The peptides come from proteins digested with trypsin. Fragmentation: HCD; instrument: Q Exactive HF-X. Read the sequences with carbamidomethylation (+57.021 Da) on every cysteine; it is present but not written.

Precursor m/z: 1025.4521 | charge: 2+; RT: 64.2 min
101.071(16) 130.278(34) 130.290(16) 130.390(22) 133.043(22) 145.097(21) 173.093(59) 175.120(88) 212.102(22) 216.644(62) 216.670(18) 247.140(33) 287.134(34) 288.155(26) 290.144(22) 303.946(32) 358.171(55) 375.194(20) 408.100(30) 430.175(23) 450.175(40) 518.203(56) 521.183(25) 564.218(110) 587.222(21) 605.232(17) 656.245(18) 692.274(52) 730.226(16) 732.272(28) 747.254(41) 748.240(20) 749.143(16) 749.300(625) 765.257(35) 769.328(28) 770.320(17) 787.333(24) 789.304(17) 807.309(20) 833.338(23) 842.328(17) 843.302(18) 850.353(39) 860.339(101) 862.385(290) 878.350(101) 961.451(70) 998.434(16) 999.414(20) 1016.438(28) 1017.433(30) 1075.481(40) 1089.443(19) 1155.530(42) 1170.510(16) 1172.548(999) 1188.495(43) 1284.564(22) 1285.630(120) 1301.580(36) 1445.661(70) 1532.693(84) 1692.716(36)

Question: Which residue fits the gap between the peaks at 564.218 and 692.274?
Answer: The gap equals 128.056 and corresponds to glutamine (Q), which has a residue mass of 128.059.

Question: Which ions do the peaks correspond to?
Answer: {"immonium Q": 101.071, "immonium C(cam)": 133.043, "a2": 145.097, "b2": 173.093, "y1": 175.120, "b3-H2O": 212.102, "TGQ internal": 287.134, "y2": 290.144, "b4": 358.171, "CSC internal": 408.100, "y3": 450.175, "b5": 518.203, "CSCL internal": 521.183, "y4": 564.218, "b6-H2O": 587.222, "b6": 605.232, "y5": 692.274, "y6-NH3": 732.272, "b7-H2O": 747.254, "b7-NH3": 748.240, "y6": 749.300, "b7": 765.257, "a8": 850.353, "b8-H2O": 860.339, "y7": 862.385, "b8": 878.350, "y8": 961.451, "parent-H2O^2": 1016.438, "y9": 1075.481, "b10": 1089.443, "y10-NH3": 1155.530, "b11-H2O": 1170.510, "y10": 1172.548, "b11": 1188.495, "b12-NH3": 1284.564, "y11": 1285.630, "b12": 1301.580, "y12": 1445.661, "y13": 1532.693, "y14": 1692.716}

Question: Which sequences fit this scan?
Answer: ATGQCSCLPNVIGQNCDR - 0.99

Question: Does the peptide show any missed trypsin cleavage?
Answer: No.

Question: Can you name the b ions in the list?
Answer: b2, b4, b5, b6, b7, b8, b10, b11 and b12.